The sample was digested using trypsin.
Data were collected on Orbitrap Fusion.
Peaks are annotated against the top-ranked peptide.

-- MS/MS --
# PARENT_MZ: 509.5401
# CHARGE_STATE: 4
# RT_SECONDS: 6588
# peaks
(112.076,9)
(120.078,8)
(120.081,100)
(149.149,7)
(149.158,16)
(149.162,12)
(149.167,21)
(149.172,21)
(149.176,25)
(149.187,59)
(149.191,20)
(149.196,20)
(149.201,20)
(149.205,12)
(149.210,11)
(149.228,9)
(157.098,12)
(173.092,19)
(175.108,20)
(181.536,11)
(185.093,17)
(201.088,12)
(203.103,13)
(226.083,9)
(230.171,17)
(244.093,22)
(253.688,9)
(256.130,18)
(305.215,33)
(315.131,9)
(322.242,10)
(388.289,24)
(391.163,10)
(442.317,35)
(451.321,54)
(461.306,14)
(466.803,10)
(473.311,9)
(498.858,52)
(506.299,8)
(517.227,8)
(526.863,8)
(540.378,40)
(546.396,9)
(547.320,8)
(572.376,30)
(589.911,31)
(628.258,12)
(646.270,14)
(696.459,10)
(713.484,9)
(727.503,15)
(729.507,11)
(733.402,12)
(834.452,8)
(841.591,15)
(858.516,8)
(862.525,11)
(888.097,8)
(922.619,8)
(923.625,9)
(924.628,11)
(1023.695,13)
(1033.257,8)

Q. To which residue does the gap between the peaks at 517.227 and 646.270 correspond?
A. Observed difference: 129.043. Matching residue: glutamate (E). Residue mass: 129.043.

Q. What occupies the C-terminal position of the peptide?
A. Lysine, written K.

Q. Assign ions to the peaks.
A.
y1 +K[TMTpro]: 451.321
y2++ +K[TMTpro]: 442.317
y3++ +L: 498.858
y4++ +M[Oxidation]: 572.376
b2 +TT: 203.103
b5 +AEN: 517.227
b6 +E: 646.270
y4-CH4SO++: 540.378
b2-H2O: 185.093
b3-H2O: 256.130
b6-H2O: 628.258
a2: 175.108
int(AEN): 315.131
int(NEF): 391.163
F immonium: 120.081
cleaved tag: 305.215

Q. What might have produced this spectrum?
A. {"TTAENEFVM[Oxidation]LK[TMTpro]K[TMTpro]": "high"}

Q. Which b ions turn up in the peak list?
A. b2, b5 and b6.

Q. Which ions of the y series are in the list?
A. y1, y2, y3 and y4.

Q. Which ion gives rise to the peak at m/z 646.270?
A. m/z: 646.270 | Ion: b6 | Description: the first 6 residues (TTAENE), charge 1+